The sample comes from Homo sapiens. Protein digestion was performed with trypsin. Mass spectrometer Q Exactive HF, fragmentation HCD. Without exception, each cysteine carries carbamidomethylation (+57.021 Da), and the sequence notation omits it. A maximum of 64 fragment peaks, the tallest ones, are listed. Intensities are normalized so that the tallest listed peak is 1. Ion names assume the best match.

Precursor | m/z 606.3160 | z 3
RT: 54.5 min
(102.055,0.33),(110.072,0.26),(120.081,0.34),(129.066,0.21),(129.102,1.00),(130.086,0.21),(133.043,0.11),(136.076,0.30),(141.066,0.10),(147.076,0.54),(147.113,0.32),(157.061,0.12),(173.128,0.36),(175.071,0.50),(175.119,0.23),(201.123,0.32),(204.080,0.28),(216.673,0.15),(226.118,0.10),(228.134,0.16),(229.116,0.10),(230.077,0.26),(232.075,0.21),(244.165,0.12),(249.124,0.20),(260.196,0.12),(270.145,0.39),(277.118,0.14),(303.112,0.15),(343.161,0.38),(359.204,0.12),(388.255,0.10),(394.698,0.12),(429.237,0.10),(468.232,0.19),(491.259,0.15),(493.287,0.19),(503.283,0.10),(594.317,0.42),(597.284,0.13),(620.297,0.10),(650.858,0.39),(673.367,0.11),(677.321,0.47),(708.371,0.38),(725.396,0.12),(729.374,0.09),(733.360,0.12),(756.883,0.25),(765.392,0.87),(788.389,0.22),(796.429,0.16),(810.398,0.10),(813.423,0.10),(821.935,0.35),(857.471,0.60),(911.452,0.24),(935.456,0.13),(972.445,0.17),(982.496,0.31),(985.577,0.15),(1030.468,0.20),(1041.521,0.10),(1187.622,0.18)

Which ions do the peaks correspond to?
147.11: y1; 260.20: y2; 388.26: y3; 503.28: y4; 857.47: y7; 429.24: y7(2+); 493.29: y8(2+); 1187.62: y10; 594.32: y10(2+); 650.86: y11(2+); 708.37: y12(2+); 765.39: y13(2+); 821.94: y14(2+); 175.07: b2; 129.10: y1-H2O; 130.09: y1-NH3; 756.88: y13-NH3(2+); 813.42: y14-NH3(2+); 157.06: b2-H2O; 270.15: b3-H2O; 147.08: a2; 173.13: int(SL-CO); 201.12: int(SL); 228.13: int(LN); 229.12: int(DI); 230.08: int(ND); 343.16: int(LND); 102.06: Imm-E

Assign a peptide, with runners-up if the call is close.
SSLNDISDKPEKDQLK 0.99

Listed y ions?
y1, y2, y3, y4, y7, y8, y10, y11, y12, y13 and y14.

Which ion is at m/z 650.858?
That peak, m/z 650.858, is y11(2+): the last 11 residues (ISDKPEKDQLK), charge 2+.

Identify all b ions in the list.
b2.

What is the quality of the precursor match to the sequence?
The m/z calculates to 606.3144, so the error is +2.6 ppm.